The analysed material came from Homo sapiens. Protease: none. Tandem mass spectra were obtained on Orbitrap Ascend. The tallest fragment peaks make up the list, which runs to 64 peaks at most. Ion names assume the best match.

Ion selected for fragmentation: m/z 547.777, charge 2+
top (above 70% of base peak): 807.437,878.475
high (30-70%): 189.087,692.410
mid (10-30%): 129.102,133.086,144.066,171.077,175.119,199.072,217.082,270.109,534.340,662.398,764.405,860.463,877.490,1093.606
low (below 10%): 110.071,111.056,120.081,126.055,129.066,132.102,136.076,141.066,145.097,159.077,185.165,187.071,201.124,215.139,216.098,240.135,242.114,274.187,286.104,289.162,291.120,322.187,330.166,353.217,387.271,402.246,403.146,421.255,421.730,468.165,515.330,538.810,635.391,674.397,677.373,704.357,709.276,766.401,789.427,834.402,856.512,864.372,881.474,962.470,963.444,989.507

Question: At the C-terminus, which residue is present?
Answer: The residue is arginine (R).

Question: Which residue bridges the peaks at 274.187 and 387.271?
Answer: Spacing 113.084 -> leucine or isoleucine (L/I), residue mass 113.084.

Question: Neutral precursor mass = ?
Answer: Applying (m/z − 1.00728) × 2 yields 1093.539 Da.

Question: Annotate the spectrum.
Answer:
m/z 175.119: y1
m/z 274.187: y2
m/z 387.271: y3
m/z 534.340: y4
m/z 635.391: y5
m/z 692.410: y6
m/z 807.437: y7
m/z 878.475: y8
m/z 217.082: b2
m/z 403.146: b4
m/z 674.397: y6-H2O
m/z 789.427: y7-H2O
m/z 860.463: y8-H2O
m/z 199.072: b2-H2O
m/z 270.109: b3-H2O
m/z 189.087: a2
m/z 141.066: int(GT-H2O)
m/z 159.077: int(GT)
m/z 187.071: int(AD)
m/z 120.081: immonium F

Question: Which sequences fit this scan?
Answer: DTADGTFLVR [confident]